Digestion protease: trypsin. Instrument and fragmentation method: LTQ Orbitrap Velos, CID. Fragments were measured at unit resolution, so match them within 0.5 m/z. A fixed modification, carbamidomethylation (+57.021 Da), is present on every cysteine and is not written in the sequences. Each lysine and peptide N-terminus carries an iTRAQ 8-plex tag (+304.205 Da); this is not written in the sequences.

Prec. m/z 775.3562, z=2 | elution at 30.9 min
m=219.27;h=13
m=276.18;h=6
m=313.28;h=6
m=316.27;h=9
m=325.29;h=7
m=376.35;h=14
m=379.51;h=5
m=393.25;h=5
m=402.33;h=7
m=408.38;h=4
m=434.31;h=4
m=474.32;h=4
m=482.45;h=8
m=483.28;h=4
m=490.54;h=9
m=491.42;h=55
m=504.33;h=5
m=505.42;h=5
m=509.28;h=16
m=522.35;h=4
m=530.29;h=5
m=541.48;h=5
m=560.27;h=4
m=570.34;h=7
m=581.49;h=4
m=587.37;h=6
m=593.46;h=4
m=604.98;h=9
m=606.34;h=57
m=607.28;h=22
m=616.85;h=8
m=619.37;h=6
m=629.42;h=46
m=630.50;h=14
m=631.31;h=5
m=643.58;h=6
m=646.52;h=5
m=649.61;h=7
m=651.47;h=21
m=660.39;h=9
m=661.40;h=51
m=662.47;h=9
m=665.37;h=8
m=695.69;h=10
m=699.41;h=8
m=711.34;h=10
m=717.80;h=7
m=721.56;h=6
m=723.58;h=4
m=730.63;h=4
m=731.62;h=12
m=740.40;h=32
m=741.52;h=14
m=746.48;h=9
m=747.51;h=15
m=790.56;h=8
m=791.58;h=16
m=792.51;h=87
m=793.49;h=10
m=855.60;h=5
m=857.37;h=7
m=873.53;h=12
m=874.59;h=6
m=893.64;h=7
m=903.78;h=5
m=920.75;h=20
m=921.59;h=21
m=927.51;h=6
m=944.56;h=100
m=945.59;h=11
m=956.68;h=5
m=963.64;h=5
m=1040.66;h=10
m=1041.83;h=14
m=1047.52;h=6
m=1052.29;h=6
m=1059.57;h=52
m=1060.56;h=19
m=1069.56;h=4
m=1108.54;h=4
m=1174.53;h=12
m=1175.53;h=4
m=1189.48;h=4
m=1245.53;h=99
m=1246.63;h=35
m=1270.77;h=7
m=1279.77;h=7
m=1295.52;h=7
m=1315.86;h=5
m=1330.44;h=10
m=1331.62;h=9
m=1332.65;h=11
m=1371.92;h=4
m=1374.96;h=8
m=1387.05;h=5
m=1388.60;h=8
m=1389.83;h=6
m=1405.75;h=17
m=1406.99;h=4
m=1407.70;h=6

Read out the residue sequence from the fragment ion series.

The neutral mass is 1548.698 Da for the 2+ precursor at m/z 775.3562.

y ions read from the C-terminal end; the starting point is water plus a proton (19.018):
y ion 482.45: +463.43 = a gap of unknown composition
y ion 629.42: +146.97 = F
y ion 873.53: +244.11 = a gap (could be D + E, or F + P, or L/I + M, or M(+15.99) + P, in either order)
y ion 944.56: +71.03 = A
y ion 1059.57: +115.01 = D
y ion 1174.53: +114.96 = D
Last y ion to MH+: 375.18 = A with the terminal +304.21

Stepping through the b ions from the N-terminus, beginning from a proton (1.007):
b1 376.35: +375.34 = A with the terminal +304.21
b2 491.42: +115.07 = D
b3 606.34: +114.92 = D
b ion 792.51: +186.17 = a gap (could be W, or A + D, or E + G, or S + V, in either order)
b ion 921.59: +129.08 = E

Between the cleavages of b 792.51 and y 873.53, by the precursor mass: 115.33 = D

These singly charged ions give only part of the sequence: ADDADEF[463.43].

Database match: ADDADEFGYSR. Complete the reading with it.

- GYSR: calculated 463.218, observed 463.43
The peptide's calculated mass is 1548.700 Da.

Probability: 0.99
Assignments:
482.45 y4
629.42 y5 +F
873.53 y7 +DE
944.56 y8 +A
1059.57 y9 +D
1174.53 y10 +D
376.35 b1 +A
491.42 b2 +D
606.34 b3 +D
792.51 b5 +AD
921.59 b6 +E
408.38 y3-NH3
927.51 y8-NH3
660.39 b4-NH3
1270.77 b9-H2O
607.28 b3 iso1
630.50 y5 iso1
793.49 b5 iso1
874.59 y7 iso1
945.59 y8 iso1
1060.56 y9 iso1
1175.53 y10 iso1